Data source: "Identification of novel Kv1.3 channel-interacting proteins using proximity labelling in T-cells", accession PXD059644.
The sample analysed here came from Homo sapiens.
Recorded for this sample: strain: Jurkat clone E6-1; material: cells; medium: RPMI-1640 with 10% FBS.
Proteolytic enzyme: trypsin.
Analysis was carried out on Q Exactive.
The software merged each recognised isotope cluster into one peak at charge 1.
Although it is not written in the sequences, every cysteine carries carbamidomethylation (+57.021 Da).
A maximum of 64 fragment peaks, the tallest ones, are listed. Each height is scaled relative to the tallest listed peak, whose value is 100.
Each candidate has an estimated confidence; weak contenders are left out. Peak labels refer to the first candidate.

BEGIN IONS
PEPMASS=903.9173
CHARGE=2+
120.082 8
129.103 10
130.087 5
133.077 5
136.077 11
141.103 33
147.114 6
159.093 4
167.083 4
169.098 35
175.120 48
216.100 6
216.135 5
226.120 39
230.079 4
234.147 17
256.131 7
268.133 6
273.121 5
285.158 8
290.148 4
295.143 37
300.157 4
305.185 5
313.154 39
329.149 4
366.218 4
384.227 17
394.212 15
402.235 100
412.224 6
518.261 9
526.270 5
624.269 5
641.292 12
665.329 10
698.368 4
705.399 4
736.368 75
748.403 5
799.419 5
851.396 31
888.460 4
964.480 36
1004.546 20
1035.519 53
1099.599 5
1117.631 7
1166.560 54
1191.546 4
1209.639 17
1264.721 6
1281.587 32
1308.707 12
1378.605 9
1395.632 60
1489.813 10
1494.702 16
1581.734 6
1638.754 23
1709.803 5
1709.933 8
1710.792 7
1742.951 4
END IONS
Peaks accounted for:
ion	m/z
y6	736.368
y12	1395.632
y10	1166.560
y9	1035.519
y1	175.120
b3	226.120
b4	313.154
b4-H2O	295.143
y8	964.480
b2	169.098
a2	141.103
y11	1281.587
y7	851.396
y15	1638.754
a5	384.227
y13	1494.702
b5-H2O	394.212
b7	641.292
y5	665.329
y12-NH3	1378.605
y4	518.261
immonium F	120.082
a4	285.158
y16 13C	1710.792
y14	1581.734
b5	412.224
internal-AGS	216.100
y16	1709.803
y2-NH3	273.121
b6	526.270
b7-NH3	624.269
internal-VND	329.149
internal-ALD	300.157
y2	290.148
internal-ND	230.079
Sequences that fit:
1. PAGSVNDMALDAFDLDR 0.99
Chemical formula: C76H119N21O28S
Calculated mass: 1805.8254 Da
Share of listed intensity explained: 71%
Observed mass: 1805.820 Da
Residues the ladder does not order: D14-L15